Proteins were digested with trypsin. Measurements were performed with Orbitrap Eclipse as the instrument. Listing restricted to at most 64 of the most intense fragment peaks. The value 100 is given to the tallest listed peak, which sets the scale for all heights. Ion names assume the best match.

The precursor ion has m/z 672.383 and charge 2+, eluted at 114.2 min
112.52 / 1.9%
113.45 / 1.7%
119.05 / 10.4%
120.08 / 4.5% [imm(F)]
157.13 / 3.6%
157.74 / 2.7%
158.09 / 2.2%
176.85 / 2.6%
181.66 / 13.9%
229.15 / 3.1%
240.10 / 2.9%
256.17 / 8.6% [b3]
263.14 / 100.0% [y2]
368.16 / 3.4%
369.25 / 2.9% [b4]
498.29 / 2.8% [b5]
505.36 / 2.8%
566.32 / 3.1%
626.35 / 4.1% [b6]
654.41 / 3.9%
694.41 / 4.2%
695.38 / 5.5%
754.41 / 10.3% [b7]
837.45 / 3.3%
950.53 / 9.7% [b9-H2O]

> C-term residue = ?
Phenylalanine [F].

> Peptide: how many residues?
Peptide length = 12 residues.

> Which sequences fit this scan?
AALLEQQLTLPF
Conf.: 0.99